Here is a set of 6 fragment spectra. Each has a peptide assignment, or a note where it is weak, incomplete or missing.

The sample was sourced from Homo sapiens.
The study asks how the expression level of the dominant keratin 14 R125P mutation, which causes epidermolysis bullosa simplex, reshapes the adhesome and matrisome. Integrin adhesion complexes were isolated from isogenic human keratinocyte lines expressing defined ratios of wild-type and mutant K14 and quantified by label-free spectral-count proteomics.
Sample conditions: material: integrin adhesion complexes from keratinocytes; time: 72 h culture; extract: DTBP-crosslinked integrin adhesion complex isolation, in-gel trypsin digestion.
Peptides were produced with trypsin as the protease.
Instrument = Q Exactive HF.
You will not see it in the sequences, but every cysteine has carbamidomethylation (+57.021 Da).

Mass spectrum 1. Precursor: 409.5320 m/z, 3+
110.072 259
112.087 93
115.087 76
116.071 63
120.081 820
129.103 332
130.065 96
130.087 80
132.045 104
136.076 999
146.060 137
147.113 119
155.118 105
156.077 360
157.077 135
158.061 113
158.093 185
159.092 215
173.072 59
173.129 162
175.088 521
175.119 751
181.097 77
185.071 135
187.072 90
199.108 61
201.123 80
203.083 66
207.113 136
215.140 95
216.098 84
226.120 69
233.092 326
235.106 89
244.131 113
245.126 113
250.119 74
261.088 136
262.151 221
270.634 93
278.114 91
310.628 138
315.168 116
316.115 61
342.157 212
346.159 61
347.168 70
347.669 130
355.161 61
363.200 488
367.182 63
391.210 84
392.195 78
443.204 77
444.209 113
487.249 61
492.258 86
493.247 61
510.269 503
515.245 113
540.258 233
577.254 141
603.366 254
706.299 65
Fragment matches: 120.081 (imm F), 175.119 (y1), 158.093 (y1-NH3), 315.168 (int(GSAV)), 444.209 (b5), 112.087 (imm R-NH3), 187.072 (b2), 216.098 (int(GSA)), 392.195 (y7²⁺), 181.097 (y3²⁺)
Peptide call: EGSAVFAGFEGR [40%]
Observed mass: 1225.574 Da

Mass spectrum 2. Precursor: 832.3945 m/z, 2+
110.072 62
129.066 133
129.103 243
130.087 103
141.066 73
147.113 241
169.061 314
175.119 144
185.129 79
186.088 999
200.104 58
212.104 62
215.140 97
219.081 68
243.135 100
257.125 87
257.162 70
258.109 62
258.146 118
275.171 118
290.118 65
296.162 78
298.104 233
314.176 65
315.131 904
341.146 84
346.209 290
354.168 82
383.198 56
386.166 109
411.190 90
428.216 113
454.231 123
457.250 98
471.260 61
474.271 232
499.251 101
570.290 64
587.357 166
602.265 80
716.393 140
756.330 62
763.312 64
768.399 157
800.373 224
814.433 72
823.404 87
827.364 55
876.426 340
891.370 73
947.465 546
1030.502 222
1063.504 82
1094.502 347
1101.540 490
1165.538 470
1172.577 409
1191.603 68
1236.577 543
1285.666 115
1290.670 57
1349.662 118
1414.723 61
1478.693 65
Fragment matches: 186.088 (b2), 315.131 (b3), 947.465 (y8), 1236.577 (y11), 1101.540 (y10-CH4SO), 1165.538 (y10), 1172.577 (y11-CH4SO), 1094.502 (y9), 876.426 (y7), 169.061 (b2-NH3), 346.209 (y3), 129.103 (y1-H2O), 147.113 (y1), 298.104 (b3-NH3), 474.271 (y4), 1030.502 (y9-CH4SO), 587.357 (y5), 716.393 (y6), 1349.662 (y12), 258.146 (y2-NH3), 275.171 (y2), 1285.666 (y12-CH4SO), 428.216 (b4), 130.087 (y1-NH3), 499.251 (b5), 243.135 (int(EL)), 215.140 (int(EL-CO)), 411.190 (b4-NH3), 185.129 (int(LA)), 257.162 (y2-H2O), 219.081 (int(AM[Oxidation])), 1478.693 (y13), 290.118 (int(AAM[Oxidation])), 570.290 (b6), 258.109 (int(QE)), 471.260 (a5), 200.104 (int(QA))
Peptide call: GQELAAM[Oxidation]ACELQAQK [99%]
PTMs: oxidation on M7
Calculated mass: 1662.7705 Da
Precursor error: +2.3 ppm
Source protein: Periplakin (PPL, O60437)
Organism: Homo sapiens
Observed mass: 1662.774 Da

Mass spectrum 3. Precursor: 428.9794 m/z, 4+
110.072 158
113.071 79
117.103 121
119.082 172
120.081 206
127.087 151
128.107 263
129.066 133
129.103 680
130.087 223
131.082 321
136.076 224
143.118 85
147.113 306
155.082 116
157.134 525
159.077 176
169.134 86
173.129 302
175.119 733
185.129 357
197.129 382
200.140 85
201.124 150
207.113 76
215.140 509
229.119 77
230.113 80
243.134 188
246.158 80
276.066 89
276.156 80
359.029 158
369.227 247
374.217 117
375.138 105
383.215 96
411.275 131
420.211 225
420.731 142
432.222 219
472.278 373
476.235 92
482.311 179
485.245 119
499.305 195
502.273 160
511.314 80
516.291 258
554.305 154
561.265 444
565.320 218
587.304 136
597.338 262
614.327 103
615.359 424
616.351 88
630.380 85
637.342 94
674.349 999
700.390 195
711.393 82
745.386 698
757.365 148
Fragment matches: 175.119 (y1), 131.082 (a2), 159.077 (b2), 110.072 (imm H), 485.245 (y8²⁺), 383.215 (y3), 476.235 (y8-H2O²⁺), 711.393 (y6), 246.158 (y2), 511.314 (y4)
Peptide call: SAGKTSLVEEAEKHAR [90%]
PTMs: none
Calculated mass: 1711.8853 Da
Precursor error: +1.9 ppm
Source protein: Laminin subunit alpha-3 (LAMA3, Q16787)
Organism: Homo sapiens
Observed mass: 1711.888 Da

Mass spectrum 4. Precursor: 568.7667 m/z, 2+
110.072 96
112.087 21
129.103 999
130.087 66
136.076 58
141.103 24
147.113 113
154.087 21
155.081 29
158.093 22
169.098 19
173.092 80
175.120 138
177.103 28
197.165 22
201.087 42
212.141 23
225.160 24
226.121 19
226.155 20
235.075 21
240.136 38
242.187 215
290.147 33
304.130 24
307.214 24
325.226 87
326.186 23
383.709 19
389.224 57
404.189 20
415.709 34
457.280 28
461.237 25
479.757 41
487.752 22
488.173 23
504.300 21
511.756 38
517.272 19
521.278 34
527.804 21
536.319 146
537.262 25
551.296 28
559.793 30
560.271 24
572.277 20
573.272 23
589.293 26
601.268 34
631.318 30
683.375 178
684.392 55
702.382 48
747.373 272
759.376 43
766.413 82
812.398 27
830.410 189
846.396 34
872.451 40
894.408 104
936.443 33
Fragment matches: 129.103 (y1-H2O), 147.113 (y1), 173.092 (a2), 130.087 (y1-NH3), 702.382 (y6), 201.087 (b2), 872.451 (y8-CH4SO), 936.443 (y8), 589.293 (y5), 461.237 (y4), 572.277 (y5-NH3)
Peptide call: AESM[Oxidation]LQQADK [90%]
PTMs: oxidation on M4
Calculated mass: 1135.5179 Da
Precursor error: +0.8 ppm
Source protein: Plastin-3 (PLS3, P13797)
Organism: Homo sapiens
Observed mass: 1135.519 Da

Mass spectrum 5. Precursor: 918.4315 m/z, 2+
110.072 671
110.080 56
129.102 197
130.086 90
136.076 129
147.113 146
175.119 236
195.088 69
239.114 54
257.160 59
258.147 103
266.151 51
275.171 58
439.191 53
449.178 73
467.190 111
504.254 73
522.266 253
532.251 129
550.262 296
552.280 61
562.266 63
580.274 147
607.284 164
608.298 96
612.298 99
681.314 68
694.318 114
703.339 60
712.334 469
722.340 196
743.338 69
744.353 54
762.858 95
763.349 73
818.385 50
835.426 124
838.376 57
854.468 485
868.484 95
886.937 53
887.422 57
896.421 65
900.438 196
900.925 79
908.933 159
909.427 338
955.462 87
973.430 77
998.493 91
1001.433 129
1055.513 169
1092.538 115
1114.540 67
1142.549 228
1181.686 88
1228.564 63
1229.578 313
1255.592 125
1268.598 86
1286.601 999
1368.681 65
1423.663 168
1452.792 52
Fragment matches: 1286.601 (y13), 110.072 (imm H), 712.334 (y14²⁺), 909.427 (precursor-H2O²⁺), 1229.578 (y12), 550.262 (b5), 522.266 (a5), 175.119 (y1), 1142.549 (y11), 722.340 (y7), 1055.513 (y10), 1423.663 (y14), 607.284 (b6), 532.251 (b5-H2O), 136.076 (imm Y), 1001.433 (b10), 835.426 (y8), 694.318 (b7), 608.298 (y6), 762.858 (y15²⁺), 998.493 (y9), 1268.598 (y13-H2O), 195.088 (int(HG)), 1228.564 (b12), 838.376 (b9), 239.114 (int(TH))
Peptide call: [Gln->pyro-Glu]-QSLTHGSSGYINSTGSTR [99%]
PTMs: cyclisation to pyroglutamate on the N-terminus
Calculated mass: 1834.8446 Da
Precursor error: +2.1 ppm
Source protein: Collagen alpha-1(XVII) chain (COL17A1, Q9UMD9)
Organism: Homo sapiens
Observed mass: 1834.848 Da

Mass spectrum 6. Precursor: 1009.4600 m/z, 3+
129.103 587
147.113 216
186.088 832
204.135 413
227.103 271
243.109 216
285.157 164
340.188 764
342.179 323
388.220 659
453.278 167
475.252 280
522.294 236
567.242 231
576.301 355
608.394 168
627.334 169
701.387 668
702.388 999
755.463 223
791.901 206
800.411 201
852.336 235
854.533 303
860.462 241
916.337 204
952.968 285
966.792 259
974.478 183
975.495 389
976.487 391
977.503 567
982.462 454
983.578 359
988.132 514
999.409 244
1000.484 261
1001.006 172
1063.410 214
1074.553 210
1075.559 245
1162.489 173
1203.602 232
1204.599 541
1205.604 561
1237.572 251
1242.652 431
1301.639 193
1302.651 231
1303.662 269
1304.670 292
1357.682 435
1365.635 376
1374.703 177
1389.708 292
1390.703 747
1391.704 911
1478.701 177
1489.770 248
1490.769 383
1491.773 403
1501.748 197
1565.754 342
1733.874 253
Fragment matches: 129.103 (y1-H2O), 988.132 (precursor-CH4SO³⁺), 982.462 (b17²⁺), 1357.682 (b12), 1242.652 (b11), 204.135 (y2), 983.578 (b8), 854.533 (b7), 999.409 (y9-CH4SO), 567.242 (y5), 755.463 (b6), 147.113 (y1), 1063.410 (y9), 791.901 (b14-NH3²⁺), 916.337 (y8), 800.411 (b14²⁺), 608.394 (b5)
Peptide call: RPIIQFVESGDDKNSNYFSM[Oxidation]DSM[Oxidation]EGK [90%]
PTMs: oxidation on M20 and oxidation on M23
Calculated mass: 3025.3434 Da
Precursor error: +4.9 ppm
Source protein: Tripartite motif-containing protein 29 (TRIM29, Q14134)
Organism: Homo sapiens
Observed mass: 3025.358 Da